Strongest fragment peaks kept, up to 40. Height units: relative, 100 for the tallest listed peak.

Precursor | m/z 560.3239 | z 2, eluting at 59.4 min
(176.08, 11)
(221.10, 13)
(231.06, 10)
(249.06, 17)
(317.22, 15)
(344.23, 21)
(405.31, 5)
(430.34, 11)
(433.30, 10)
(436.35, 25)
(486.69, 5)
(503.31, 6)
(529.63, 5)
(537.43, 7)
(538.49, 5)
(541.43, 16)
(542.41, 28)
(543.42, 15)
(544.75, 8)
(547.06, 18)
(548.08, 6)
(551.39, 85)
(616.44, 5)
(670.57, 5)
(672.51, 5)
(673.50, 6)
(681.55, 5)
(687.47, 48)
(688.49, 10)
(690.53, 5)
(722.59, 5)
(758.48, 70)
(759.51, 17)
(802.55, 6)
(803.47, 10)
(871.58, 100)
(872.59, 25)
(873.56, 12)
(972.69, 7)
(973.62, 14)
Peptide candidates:
#1 FTLAQELGLK (prob. 99%)
Elemental formula: C52H86N12O15; Monoisotopic mass: 1118.6336 Da; Error: -0.3 ppm; Matched intensity: 82%; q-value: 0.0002; Measured neutral mass: 1118.633 Da; Order not shown by the fragments: Q5-E6, G8-L9
Matched peaks:
a2 221.10
b2-H2O 231.06
b2 249.06
y3 317.22
b3-H2O 344.23
a4 405.31
y4 430.34
b4 433.30
y8++ 436.35
y5-H2O 541.43
y5-NH3 542.41
parent-H2O++ 551.39
b6-H2O 672.51
b6-NH3 673.50
y6 687.47
y6 13C 688.49
b6 690.53
y7 758.48
y7 13C 759.51
b7 803.47
y8 871.58
y8 13C 872.59
y9 972.69
b9 973.62

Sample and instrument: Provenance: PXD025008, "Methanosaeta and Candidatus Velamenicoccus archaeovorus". Experimental condition: run type: fraction series; organism: Methanosaeta and Candidatus Velamenicoccus archaeovorus (enrichment culture); material: cells; medium: methanogenic medium with limonene as carbon source; extract: 10 000 S pellet (10kS cells); fraction: gel slice 02. The protease here was trypsin. These are CID spectra acquired on LTQ Orbitrap Velos. Fragment m/z values are accurate only to about 0.5.